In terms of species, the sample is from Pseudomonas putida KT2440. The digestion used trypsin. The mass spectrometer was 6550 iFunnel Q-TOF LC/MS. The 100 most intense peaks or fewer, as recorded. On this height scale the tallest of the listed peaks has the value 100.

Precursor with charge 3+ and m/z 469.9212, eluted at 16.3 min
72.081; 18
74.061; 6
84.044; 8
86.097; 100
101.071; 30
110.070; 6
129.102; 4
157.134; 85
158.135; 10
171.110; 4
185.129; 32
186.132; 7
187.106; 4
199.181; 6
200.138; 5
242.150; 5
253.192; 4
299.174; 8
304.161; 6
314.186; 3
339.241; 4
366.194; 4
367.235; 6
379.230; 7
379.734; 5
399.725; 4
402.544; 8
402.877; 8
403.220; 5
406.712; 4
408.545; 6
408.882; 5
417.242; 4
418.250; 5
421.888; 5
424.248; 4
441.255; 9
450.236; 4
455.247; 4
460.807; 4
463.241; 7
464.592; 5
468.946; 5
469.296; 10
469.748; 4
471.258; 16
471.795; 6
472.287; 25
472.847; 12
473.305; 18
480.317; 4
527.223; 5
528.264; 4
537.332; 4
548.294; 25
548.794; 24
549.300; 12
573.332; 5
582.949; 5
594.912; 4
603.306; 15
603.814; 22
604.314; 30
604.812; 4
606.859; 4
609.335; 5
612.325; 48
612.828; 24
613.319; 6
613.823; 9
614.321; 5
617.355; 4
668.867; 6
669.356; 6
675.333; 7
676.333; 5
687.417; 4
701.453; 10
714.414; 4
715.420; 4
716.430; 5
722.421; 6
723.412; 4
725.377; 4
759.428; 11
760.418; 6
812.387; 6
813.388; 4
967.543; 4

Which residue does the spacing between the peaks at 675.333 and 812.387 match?
Spacing 137.054 -> histidine (H), residue mass 137.059.

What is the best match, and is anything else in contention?
ALQGLLHEEIER, confident, 99%

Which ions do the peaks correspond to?
84.04 imm E-H2O | 86.10 imm L/I | 101.07 imm Q | 110.07 imm H | 157.13 a2 | 158.14 a2 M+1 | 185.13 b2 | 186.13 b2 M+1 | 242.15 int. LQ | 299.17 int. LQG | 304.16 y2 | 417.24 y3 | 463.24 y7^2 | 548.29 y9^2 | 548.79 y9^2 M+1 | 549.30 y9^2 M+2 | 603.81 y10-NH3^2 | 604.31 y10-NH3^2 M+1 | 604.81 y10-NH3^2 M+2 | 612.33 y10^2 | 612.83 y10^2 M+1 | 668.87 y11^2 | 675.33 y5 | 676.33 y5 M+1 | 812.39 y6 | 813.39 y6 M+1

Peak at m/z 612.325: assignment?
The peak at m/z 612.325 is y10^2: the last 10 residues (QGLLHEEIER), charge 2+.

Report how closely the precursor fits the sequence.
Compared with the calculated m/z (469.9245), the error amounts to -7.1 ppm.

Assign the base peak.
The ion observed at m/z 86.097 is imm L/I. It represents the immonium ion of leucine or isoleucine.